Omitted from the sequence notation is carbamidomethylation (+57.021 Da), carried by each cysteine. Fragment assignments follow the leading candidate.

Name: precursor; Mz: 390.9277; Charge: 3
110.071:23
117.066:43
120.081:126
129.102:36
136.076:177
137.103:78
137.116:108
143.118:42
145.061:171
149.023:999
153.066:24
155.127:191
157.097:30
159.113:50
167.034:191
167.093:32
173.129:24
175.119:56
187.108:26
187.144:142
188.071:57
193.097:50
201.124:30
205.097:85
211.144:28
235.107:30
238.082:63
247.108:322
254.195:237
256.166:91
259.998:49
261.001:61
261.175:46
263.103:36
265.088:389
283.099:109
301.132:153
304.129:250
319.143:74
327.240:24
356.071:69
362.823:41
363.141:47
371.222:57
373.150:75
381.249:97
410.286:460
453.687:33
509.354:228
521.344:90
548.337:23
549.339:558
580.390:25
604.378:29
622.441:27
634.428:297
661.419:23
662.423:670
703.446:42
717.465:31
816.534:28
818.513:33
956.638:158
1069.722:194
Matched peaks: 155.127 y1, 254.195 y2, 410.286 y4, 509.354 y5, 622.441 y6, 956.638 y9, 1069.722 y10, 381.249 b3, 549.339 b5, 662.423 b6, 818.513 b8, 137.116 y1-H2O, 187.144 a2, 521.344 a5, 634.428 a6, 256.166 int(VGV)
Candidate: TLR(+10)PALVGVVK(+8)
Match confidence: 0.99
Not ruled out: none
Elemental formula: C41[13C]12H97N9[15N]6O13
Calculated monoisotopic mass: 1169.7615 Da
Precursor mass error: -0.2 ppm
Intensity explained: 44%
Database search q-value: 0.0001
Protein: GrpE protein homolog 1, mitochondrial (GRPEL1, Q9HAV7)
Protein positions: 205-215
Residues whose order the peaks leave open: P4-A5

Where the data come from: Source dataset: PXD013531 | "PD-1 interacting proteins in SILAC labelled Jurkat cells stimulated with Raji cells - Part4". Biological source: Homo sapiens. Sample conditions: strain: Jurkat T cells with heavy-labelled Raji B cells; material: PD-1-OST affinity-purified complexes from cell lysate; extract: Strep-Tactin affinity purification. Cleaved with trypsin. Instrument for these spectra: Orbitrap Fusion Lumos. Fragment peaks have been charge-reduced to 1+ wherever their charge could be determined.